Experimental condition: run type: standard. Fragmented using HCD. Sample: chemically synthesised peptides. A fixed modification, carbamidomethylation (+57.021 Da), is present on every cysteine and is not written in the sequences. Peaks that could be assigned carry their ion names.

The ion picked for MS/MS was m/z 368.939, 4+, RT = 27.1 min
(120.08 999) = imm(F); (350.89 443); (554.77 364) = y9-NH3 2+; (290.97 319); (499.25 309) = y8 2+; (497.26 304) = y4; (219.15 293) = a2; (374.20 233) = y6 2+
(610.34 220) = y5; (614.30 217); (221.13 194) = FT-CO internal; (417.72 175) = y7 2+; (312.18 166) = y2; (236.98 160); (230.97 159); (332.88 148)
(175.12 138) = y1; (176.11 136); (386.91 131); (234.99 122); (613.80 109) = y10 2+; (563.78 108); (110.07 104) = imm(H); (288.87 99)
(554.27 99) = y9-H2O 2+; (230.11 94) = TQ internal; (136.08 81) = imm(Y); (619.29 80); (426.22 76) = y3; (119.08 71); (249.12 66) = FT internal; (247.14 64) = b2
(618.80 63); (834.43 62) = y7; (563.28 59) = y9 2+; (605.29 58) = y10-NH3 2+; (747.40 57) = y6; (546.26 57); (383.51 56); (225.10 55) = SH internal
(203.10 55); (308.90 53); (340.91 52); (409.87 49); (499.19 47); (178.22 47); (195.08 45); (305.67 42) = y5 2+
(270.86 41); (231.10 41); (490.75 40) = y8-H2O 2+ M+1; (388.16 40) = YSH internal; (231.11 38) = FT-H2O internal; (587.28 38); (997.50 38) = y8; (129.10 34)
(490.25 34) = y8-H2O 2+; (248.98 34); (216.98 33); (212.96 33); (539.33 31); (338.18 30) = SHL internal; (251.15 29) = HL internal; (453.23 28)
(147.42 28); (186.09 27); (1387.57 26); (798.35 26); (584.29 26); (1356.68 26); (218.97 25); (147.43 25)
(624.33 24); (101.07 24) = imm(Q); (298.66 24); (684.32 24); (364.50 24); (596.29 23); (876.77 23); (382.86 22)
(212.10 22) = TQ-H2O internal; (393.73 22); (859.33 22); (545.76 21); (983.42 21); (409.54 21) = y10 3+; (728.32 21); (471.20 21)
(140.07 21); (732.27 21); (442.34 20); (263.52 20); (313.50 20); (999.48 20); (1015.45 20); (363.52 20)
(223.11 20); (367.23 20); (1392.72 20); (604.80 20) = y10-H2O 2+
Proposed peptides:
#1 VFTQYSHLANHR | 99%
Chemical formula: C66H97N21O18 | Calculated monoisotopic mass: 1471.7320 Da | Backbone bonds with an ion: 10 of 11 | Order taken from the database: V1-F2